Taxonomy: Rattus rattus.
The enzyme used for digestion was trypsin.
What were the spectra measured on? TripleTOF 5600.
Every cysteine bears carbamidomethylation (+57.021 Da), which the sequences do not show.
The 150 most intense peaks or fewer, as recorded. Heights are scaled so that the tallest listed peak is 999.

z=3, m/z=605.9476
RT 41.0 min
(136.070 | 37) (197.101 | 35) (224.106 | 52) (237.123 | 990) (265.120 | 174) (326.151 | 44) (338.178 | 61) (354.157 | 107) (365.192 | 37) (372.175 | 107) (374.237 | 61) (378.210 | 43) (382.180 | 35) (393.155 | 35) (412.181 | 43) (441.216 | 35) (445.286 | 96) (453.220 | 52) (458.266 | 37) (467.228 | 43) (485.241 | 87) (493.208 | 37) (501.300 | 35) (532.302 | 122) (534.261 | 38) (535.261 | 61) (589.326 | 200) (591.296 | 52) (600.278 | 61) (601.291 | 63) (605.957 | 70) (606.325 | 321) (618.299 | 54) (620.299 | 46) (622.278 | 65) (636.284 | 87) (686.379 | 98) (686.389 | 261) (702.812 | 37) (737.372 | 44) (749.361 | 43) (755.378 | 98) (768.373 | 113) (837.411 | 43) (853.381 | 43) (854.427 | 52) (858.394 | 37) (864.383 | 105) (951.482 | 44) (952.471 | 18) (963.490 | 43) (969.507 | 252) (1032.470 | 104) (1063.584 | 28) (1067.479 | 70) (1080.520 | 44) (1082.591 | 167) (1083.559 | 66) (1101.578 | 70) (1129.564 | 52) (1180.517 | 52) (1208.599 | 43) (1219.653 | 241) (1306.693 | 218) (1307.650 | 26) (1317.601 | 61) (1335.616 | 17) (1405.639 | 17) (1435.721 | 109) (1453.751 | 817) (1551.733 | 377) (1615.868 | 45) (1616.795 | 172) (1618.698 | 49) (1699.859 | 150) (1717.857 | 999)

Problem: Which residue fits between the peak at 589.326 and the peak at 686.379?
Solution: Gap 97.053: proline (P), residue mass 97.053.

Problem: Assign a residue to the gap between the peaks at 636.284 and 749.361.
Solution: The gap is 113.077, which matches leucine or isoleucine (L/I), residue mass 113.084.

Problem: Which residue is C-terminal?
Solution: K (lysine).

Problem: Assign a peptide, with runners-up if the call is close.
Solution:
  TYFSHIDVS[Phospho]PGSAQVK (prob. 99%)

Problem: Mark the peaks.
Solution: [(237.123, "a2"), (265.120, "b2"), (338.178, "int(SHI)"), (374.237, "y3"), (378.210, "y8-H3PO4²⁺"), (412.181, "b3"), (485.241, "y10-H3PO4²⁺"), (532.302, "y5"), (589.326, "y6"), (600.278, "precursor-NH3³⁺"), (636.284, "b5"), (686.379, "y7"), (749.361, "b6"), (853.381, "y8"), (864.383, "b7"), (969.507, "y10-H3PO4"), (1032.470, "b9-H3PO4"), (1067.479, "y10"), (1082.591, "y11-H3PO4"), (1219.653, "y12-H3PO4"), (1306.693, "y13-H3PO4"), (1317.601, "y12"), (1453.751, "y14-H3PO4"), (1551.733, "y14"), (1616.795, "y15-H3PO4")]

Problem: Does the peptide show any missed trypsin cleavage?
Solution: There are none.

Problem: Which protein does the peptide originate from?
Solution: Hemoglobin subunit alpha-1/2 (Hba1, P01946, Rattus norvegicus), residues 42 to 57; it is shared, with other genes numbering 5.

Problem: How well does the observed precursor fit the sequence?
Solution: -1.7 ppm, based on a calculated m/z of 605.9486.

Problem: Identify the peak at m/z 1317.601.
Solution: The identity of the m/z 1317.601 peak is y12: the last 12 residues (HIDVSPGSAQVK), charge 1+.